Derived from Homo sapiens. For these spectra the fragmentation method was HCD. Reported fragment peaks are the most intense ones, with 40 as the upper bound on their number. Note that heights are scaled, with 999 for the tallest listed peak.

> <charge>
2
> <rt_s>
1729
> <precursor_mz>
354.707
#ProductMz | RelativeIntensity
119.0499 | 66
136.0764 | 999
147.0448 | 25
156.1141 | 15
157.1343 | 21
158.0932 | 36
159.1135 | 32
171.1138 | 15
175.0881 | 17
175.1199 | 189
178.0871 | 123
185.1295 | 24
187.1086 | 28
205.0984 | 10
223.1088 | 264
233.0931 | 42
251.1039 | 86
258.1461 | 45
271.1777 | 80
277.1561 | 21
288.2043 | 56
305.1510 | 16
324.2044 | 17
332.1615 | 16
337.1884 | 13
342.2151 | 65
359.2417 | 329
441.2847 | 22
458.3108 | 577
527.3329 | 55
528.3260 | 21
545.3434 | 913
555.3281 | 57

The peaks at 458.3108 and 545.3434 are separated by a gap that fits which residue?
Peak-to-peak difference 87.0326; matches serine (S), residue mass 87.0320.

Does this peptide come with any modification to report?
No, there is none to report.

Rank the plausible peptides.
{"YSVALR": "99%"}

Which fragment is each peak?
175.1199,y1
288.2043,y2
359.2417,y3
458.3108,y4
545.3434,y5
251.1039,b2
158.0932,y1-NH3
271.1777,y2-NH3
342.2151,y3-NH3
441.2847,y4-NH3
527.3329,y5-H2O
233.0931,b2-H2O
332.1615,b3-H2O
223.1088,a2
157.1343,int AL-CO
159.1135,int SV-CO
171.1138,int VA
185.1295,int AL
187.1086,int SV
258.1461,int SVA
136.0764,imm. Y